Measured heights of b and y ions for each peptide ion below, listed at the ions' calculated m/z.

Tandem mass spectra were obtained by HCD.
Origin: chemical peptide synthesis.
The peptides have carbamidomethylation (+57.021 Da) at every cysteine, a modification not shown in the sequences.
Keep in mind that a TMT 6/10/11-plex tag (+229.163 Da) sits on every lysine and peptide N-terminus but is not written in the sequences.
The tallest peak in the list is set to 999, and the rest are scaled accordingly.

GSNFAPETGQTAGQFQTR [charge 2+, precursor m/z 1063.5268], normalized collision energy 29
175.119 : 100 [y(1)+]
287.192 : 100 [b(1)+]
374.224 : 100 [b(2)+]
488.267 : 300 [b(3)+]
551.294 : 50 [y(4)+]
635.335 : 549 [b(4)+]
706.372 : 999 [b(5)+]
736.374 : 100 [y(6)+]
807.411 : 100 [y(7)+]
908.458 : 100 [y(8)+]
932.468 : 200 [b(7)+]
1033.515 : 100 [b(8)+]
1093.538 : 150 [y(10)+]
1194.586 : 200 [y(11)+]
1218.595 : 100 [b(10)+]
1319.643 : 50 [b(11)+]
1390.680 : 50 [b(12)+]
1420.682 : 949 [y(13)+]
1491.719 : 250 [y(14)+]
1575.760 : 50 [b(14)+]
1638.787 : 100 [y(15)+]

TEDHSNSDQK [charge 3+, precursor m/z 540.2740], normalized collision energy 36
356.677 : 709 [b(4)++]
376.276 : 410 [y(1)+]
400.193 : 490 [b(5)++]
457.214 : 280 [b(6)++]
460.260 : 70 [b(2)+]
500.730 : 70 [b(7)++]
504.334 : 539 [y(2)+]
558.244 : 220 [b(8)++]
575.287 : 999 [b(3)+]
619.361 : 330 [y(3)+]
706.393 : 310 [y(4)+]
712.346 : 270 [b(4)+]
820.436 : 230 [y(5)+]
907.468 : 150 [y(6)+]

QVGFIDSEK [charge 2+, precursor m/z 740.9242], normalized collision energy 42
358.229 : 999 [b(1)+]
376.276 : 340 [y(1)+]
457.297 : 190 [b(2)+]
505.318 : 60 [y(2)+]
514.319 : 220 [b(3)+]
592.350 : 300 [y(3)+]
661.387 : 150 [b(4)+]
707.377 : 90 [y(4)+]
774.471 : 40 [b(5)+]
820.461 : 50 [y(5)+]
889.498 : 100 [b(6)+]
967.530 : 20 [y(6)+]
976.530 : 20 [b(7)+]
1024.551 : 70 [y(7)+]
1105.573 : 20 [b(8)+]
1123.620 : 50 [y(8)+]

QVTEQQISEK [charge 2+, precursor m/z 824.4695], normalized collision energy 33
358.229 : 999 [b(1)+]
376.276 : 690 [y(1)+]
457.297 : 654 [b(2)+]
505.318 : 238 [y(2)+]
558.345 : 297 [b(3)+]
592.350 : 654 [y(3)+]
687.387 : 380 [b(4)+]
705.434 : 357 [y(4)+]
815.446 : 975 [b(5)+]
833.493 : 262 [y(5)+]
943.505 : 357 [b(6)+]
961.552 : 250 [y(6)+]
1056.589 : 202 [b(7)+]
1090.594 : 155 [y(7)+]
1143.621 : 107 [b(8)+]
1191.642 : 333 [y(8)+]
1272.663 : 143 [b(9)+]
1290.710 : 297 [y(9)+]

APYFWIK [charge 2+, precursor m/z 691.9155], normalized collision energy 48
301.207 : 999 [b(1)+]
376.276 : 749 [y(1)+]
398.260 : 150 [b(2)+]
489.360 : 360 [y(2)+]
561.323 : 200 [b(3)+]
675.439 : 150 [y(3)+]
708.392 : 150 [b(4)+]
822.508 : 70 [y(4)+]
894.471 : 20 [b(5)+]
985.571 : 20 [y(5)+]
1082.624 : 20 [y(6)+]